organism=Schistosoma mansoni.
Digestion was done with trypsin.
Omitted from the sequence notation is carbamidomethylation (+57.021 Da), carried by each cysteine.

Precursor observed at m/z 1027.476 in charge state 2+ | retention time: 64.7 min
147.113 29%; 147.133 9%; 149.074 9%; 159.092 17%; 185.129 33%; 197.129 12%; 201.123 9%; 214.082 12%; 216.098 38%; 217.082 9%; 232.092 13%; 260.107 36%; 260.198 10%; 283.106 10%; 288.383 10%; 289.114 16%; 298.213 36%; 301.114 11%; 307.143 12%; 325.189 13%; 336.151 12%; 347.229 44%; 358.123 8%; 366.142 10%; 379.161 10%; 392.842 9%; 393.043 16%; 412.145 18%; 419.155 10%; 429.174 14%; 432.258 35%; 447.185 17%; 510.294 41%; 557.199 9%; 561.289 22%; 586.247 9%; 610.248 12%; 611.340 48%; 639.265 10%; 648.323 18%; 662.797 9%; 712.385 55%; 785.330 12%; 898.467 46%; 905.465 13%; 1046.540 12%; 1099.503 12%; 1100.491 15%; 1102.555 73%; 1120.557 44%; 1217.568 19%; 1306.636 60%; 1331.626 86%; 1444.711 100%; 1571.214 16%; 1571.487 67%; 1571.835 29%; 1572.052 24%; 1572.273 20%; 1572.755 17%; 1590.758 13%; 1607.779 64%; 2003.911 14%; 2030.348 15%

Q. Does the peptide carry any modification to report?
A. Modifications to report: none.

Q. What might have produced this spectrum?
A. SGSSQYLNDGFWTTYSLK
Match probability: 0.99
Could also be: none

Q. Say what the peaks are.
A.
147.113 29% y1; 147.133 9% ?; 149.074 9% ?; 159.092 17% immonium W; 185.129 33% ?; 197.129 12% ?; 201.123 9% SL internal; 214.082 12% b3-H2O; 216.098 38% SQ internal; 217.082 9% ?; 232.092 13% b3; 260.107 36% ?; 260.198 10% y2; 283.106 10% ?; 288.383 10% ?; 289.114 16% ?; 298.213 36% ?; 301.114 11% b4-H2O; 307.143 12% ?; 325.189 13% ?; 336.151 12% ?; 347.229 44% y3; 358.123 8% ?; 366.142 10% ?; 379.161 10% SQY internal; 392.842 9% ?; 393.043 16% ?; 412.145 18% ?; 419.155 10% ?; 429.174 14% b5-H2O; 432.258 35% ?; 447.185 17% b5; 510.294 41% y4; 557.199 9% ?; 561.289 22% ?; 586.247 9% ?; 610.248 12% b6; 611.340 48% y5; 639.265 10% ?; 648.323 18% ?; 662.797 9% ?; 712.385 55% y6; 785.330 12% ?; 898.467 46% y7; 905.465 13% ?; 1046.540 12% ?; 1099.503 12% ?; 1100.491 15% ?; 1102.555 73% y9; 1120.557 44% ?; 1217.568 19% ?; 1306.636 60% ?; 1331.626 86% y11; 1444.711 100% y12; 1571.214 16% ?; 1571.487 67% ?; 1571.835 29% ?; 1572.052 24% ?; 1572.273 20% ?; 1572.755 17% ?; 1590.758 13% y13-NH3; 1607.779 64% y13; 2003.911 14% ?; 2030.348 15% ?

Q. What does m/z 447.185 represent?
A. m/z: 447.185 | Ion: b5 | Description: the first 5 residues (SGSSQ), charge 1+